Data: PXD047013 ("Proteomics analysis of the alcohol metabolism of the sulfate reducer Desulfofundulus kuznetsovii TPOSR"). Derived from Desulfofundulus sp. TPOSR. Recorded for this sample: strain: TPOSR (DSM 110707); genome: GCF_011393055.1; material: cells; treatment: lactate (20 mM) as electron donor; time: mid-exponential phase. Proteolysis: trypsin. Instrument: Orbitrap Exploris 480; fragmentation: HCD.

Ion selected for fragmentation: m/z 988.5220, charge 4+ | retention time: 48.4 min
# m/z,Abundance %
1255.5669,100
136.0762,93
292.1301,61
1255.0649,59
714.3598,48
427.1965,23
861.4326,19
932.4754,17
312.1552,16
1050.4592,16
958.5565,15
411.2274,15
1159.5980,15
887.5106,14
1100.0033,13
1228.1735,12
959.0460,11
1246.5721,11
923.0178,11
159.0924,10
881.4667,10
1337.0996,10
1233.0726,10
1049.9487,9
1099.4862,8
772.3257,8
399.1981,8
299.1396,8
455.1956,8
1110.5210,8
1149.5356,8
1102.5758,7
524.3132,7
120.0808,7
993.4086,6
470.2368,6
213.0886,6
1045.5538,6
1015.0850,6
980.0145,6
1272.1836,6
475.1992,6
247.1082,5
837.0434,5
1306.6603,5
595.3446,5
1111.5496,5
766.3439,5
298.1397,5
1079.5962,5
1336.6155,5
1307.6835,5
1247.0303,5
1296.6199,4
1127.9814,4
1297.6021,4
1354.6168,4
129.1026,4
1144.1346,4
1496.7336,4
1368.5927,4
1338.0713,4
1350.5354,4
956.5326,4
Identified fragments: 136.0762 imm Y; 159.0924 imm W; 298.1397 internal PAE; 772.3257 b7; 887.5106 y17^2+; 923.0178 y18^2+; 958.5565 y19^2+; 1015.0850 y20^2+; 1079.5962 y21^2+; 1110.5210 b11; 1144.1346 y22^2+; 1228.1735 y24^2+; 1296.6199 b12; 1496.7336 b14
Putative IDs:
1. DYDAGHIPGAIWISPAEEIAAPANLAALKEALEAHVAR (90%)
Formula: C178H276N48O54; Calculated mass: 3950.0327 Da; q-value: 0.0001; Protein match: Rhodanese-related sulfurtransferase (SAMN02745219_00175, A0A1M6AJZ1); Measured neutral mass: 3950.059 Da; Stretches of unproven order: D1-I7, P8-I11, I13-S14, P15-A16, P22-R38